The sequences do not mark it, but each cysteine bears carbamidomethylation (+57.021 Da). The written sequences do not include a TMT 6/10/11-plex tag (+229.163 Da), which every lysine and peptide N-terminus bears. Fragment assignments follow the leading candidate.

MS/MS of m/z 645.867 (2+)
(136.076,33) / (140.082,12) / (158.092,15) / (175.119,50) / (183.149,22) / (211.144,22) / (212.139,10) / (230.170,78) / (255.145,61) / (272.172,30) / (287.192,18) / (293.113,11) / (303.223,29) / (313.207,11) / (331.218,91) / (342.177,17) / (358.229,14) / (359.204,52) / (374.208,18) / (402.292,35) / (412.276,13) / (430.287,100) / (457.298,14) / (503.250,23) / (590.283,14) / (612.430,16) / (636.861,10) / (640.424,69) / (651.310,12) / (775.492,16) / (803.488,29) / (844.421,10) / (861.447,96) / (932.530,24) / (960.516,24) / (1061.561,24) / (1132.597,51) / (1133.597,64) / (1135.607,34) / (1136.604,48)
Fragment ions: y1 +R (175.119), y2 +P (272.172), y3 +S (359.204), y5 +YE (651.310), y7 +PI (861.447), y8 +V (960.516), b1 +T (331.218), b2 +V (430.287), b4 +PI (640.424), b5 +Y (803.488), b6 +E (932.530), y1-NH3 (158.092), y2-NH3 (255.145), y3-NH3 (342.177), y7-NH3 (844.421), b2-H2O (412.276), a1 (303.223), a2 (402.292), a4 (612.430), a5 (775.492), precursor-H2O 2+ (636.861), int. PI-CO (183.149), int. PI (211.144), int. YE (293.113), int. PIY (374.208), int. PIYE (503.250), int. PIYES (590.283), immonium Y (136.076), tag ion (230.170)
Peptide call: TVPIYESPR
P(correct): 50%
Other possibilities: TVPLYESPR (prob. 50%)

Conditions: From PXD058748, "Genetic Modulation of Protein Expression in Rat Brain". This sample is of Rattus norvegicus origin. Conditions of this sample: material: whole brain. Enzyme used for proteolysis: trypsin. The measurements used Orbitrap Fusion as the mass spectrometer and HCD for fragmentation.